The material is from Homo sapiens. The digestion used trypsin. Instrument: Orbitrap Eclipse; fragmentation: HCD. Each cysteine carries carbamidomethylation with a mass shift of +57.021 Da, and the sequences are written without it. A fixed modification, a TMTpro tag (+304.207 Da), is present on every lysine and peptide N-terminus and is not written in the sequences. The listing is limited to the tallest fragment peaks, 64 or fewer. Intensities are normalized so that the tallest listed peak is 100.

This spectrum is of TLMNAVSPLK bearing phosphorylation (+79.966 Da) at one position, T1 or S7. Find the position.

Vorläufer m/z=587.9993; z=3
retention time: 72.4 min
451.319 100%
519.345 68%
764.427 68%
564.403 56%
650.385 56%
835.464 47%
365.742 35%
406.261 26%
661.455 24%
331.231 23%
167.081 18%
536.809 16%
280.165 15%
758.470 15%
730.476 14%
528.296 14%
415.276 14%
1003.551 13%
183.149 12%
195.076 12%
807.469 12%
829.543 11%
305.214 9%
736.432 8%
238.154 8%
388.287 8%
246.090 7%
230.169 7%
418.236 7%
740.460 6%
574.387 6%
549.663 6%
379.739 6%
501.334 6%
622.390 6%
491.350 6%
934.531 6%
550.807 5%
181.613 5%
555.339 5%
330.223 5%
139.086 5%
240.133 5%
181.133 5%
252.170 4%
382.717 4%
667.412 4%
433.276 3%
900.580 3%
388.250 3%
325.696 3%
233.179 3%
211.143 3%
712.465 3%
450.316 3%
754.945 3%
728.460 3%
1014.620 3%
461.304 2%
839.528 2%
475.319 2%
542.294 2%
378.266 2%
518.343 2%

Localization to S7 is in line with b2 at 519.345, b3 at 650.385 and b4 at 764.427; localization to T1 is not. The modification sits at S7, so the peptide is TLMNAVS[Phospho]PLK.

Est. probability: 0.99
Fragment ions: 183.149 [PL-CO internal], 211.143 [PL internal], 246.090 [MN internal], 305.214 [whole tag], 331.231 [y3(2+)], 365.742 [y4-H3PO4(2+)], 378.266 [a1], 406.261 [b1], 415.276 [y5-H3PO4(2+)], 451.319 [y1], 491.350 [a2], 501.334 [b2-H2O], 519.345 [b2], 555.339 [precursor-H3PO4(3+)], 564.403 [y2], 622.390 [a3], 650.385 [b3], 661.455 [y3], 730.476 [y4-H3PO4], 736.432 [a4], 764.427 [b4], 807.469 [a5], 829.543 [y5-H3PO4], 835.464 [b5], 900.580 [y6-H3PO4], 934.531 [b6], 1003.551 [b7-H3PO4], 1014.620 [y7-H3PO4]